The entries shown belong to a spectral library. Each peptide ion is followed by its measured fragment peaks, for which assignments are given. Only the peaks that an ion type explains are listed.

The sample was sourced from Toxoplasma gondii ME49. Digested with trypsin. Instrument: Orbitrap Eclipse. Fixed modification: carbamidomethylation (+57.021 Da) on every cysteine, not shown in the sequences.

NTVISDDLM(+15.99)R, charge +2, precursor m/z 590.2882
86.096|5.3 (imm L/I)
173.128|5.5 (int(TV-CO))
175.119|8.2 (y1)
185.165|6.4 (int(VI-CO))
188.103|23.1 (a2)
198.087|23.0 (b2-H2O)
199.072|3.0 (b2-NH3)
201.123|7.3 (int(TV))
213.160|3.0 (int(VI))
216.098|39.4 (b2)
287.172|6.3 (a3)
297.156|30.4 (b3-H2O)
298.140|5.6 (b3-NH3)
315.167|26.5 (b3)
371.242|5.4 (y3-CH4SO)
435.239|7.8 (y3)
486.268|7.4 (y4-CH4SO)
550.266|8.9 (y4)
581.282|4.1 (prec-H2O++)
601.294|7.0 (y5-CH4SO)
665.294|10.7 (y5)
688.327|47.7 (y6-CH4SO)
734.313|2.9 (y6-H2O)
752.325|74.5 (y6)
801.411|80.6 (y7-CH4SO)
847.398|4.8 (y7-H2O)
865.409|100.0 (y7)
900.479|39.2 (y8-CH4SO)
964.477|43.0 (y8)
Estimated confidence: 0.99